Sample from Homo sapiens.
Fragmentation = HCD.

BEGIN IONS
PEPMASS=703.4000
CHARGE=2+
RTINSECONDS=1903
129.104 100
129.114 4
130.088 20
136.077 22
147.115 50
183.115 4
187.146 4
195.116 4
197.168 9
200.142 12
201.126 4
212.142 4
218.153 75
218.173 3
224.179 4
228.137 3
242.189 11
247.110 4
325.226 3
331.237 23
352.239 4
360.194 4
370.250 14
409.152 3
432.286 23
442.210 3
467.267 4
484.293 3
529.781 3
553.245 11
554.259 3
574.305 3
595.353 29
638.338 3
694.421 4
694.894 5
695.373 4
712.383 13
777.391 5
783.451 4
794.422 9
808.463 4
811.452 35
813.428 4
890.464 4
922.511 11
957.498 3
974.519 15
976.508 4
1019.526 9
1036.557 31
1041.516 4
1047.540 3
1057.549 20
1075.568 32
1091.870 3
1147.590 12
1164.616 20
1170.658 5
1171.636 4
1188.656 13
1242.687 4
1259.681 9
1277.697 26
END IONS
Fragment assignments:
147.115: y1 +K
218.153: y2 +A
331.237: y3 +I
432.286: y4 +T
595.353: y5 +Y
694.421: y6 +V
808.463: y7 +N
922.511: y8 +N
1036.557: y9 +N
1164.616: y10 +Q
1277.697: y11 +L
242.189: b2 +KL
370.250: b3 +Q
484.293: b4 +N
712.383: b6 +NN
811.452: b7 +V
974.519: b8 +Y
1075.568: b9 +T
1188.656: b10 +I
1259.681: b11 +A
129.104: y1-H2O
130.088: y1-NH3
200.142: y2-H2O
201.126: y2-NH3
1019.526: y9-NH3
1147.590: y10-NH3
224.179: b2-H2O
352.239: b3-H2O
467.267: b4-NH3
794.422: b7-NH3
957.498: b8-NH3
1057.549: b9-H2O
783.451: a7
694.894: p-NH3++
442.210: internal NNNV
136.077: Y immonium
Sequence: KLQNNNVYTIAK - near certain
Monoisotopic mass: 1404.7725 Da | Explained intensity: 85% | From protein: AP-2 complex subunit beta (AP2B1, P63010) | Position in protein: 867-878 | Organism: Homo sapiens | Neutral mass: 1404.785 Da | Stretches of unproven order: none